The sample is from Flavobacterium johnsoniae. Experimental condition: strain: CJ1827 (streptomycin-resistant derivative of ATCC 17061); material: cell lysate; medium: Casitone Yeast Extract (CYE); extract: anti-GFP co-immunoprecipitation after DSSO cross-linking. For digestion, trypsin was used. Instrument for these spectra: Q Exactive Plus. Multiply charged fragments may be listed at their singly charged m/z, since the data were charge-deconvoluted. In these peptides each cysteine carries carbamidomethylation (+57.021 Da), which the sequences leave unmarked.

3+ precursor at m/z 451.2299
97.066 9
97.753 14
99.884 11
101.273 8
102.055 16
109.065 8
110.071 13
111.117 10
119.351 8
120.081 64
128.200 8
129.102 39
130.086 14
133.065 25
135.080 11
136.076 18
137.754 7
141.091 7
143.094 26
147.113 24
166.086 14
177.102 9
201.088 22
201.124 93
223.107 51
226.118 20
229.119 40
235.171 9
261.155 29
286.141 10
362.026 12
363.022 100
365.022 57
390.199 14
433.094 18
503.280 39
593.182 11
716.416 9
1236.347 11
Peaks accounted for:
* 102.055 = a1
* 120.081 = Imm-F
* 129.102 = y1-H2O
* 130.086 = y1-NH3
* 147.113 = y1
* 201.088 = b2
* 261.155 = y2
* 390.199 = y3
* 503.280 = y4
Candidate: EAAEFTSLLENK, 0.90
Calculated mass: 1350.6667 Da | Precursor mass error: +0.9 ppm | Backbone bonds with an ion: 5 of 11 | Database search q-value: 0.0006 | From protein: Thiol-disulfide isomerase or thioredoxin (SAMN05444388_101701, A0A1M5H5D7) | Location: 133-144 | Taxon: Flavobacterium johnsoniae | Order taken from the database: E1-A2, A3-L8